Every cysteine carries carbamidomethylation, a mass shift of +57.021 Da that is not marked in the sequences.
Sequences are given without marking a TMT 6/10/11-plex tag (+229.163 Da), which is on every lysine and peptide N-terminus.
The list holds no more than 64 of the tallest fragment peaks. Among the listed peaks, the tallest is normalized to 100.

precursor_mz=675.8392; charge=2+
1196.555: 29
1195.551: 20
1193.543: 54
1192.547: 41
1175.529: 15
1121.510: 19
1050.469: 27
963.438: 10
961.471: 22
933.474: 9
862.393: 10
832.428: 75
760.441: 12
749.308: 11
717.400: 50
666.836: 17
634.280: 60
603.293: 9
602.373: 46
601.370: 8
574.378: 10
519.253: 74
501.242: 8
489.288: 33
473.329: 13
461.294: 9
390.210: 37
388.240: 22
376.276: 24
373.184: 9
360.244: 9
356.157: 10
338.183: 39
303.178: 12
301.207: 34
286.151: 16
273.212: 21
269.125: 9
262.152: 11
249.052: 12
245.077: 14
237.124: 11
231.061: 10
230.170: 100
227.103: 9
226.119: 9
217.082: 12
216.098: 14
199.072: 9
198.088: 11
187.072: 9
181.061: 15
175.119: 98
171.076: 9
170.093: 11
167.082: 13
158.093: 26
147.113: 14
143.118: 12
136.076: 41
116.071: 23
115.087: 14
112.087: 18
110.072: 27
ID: ASTLDDESQR (very high)
Modified residues: only the fixed ones | Precursor error: +0.9 ppm | Explained intensity: 64% | Protein match: N-acetylgalactosaminyltransferase 6 (Pgant6, Q6WV16) | Residues: 149-158 | Measured neutral mass: 1349.664 Da | Order not shown by the fragments: none
Marked peaks:
112.087  imm(R-NH3)
158.093  y1-NH3
175.119  y1
198.088  int SQ-H2O
199.072  int ES-H2O
216.098  int SQ
217.082  int ES
230.170  intact tag
231.061  int DD
245.077  int DE
273.212  a1
286.151  y2-NH3
301.207  b1
303.178  y2
360.244  a2
373.184  y3-NH3
388.240  b2
390.210  y3
461.294  a3
489.288  b3
501.242  y4-H2O
519.253  y4
574.378  a4
602.373  b4
634.280  y5
666.836  parent-H2O²⁺
717.400  b5
749.308  y6
832.428  b6
862.393  y7
933.474  a7
961.471  b7
963.438  y8
1050.469  y9

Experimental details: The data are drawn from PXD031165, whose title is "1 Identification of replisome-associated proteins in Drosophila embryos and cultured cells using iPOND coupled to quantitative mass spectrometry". Sample from Drosophila melanogaster. iPOND (isolation of proteins on nascent DNA) coupled to TMT quantitative proteomics was used to identify replication fork-associated proteins in post-MZT Drosophila embryos and cultured S2 cells. EdU pulse-labelled samples were compared with thymidine chase controls across biological replicates multiplexed in one TMT experiment per system. Experimental condition: extract: iPOND streptavidin pull-down of EdU-labelled nascent chromatin; multiplexed conditions: EdU pulse and thymidine chase replicates. enzyme=trypsin. The experiment used HCD for fragmentation.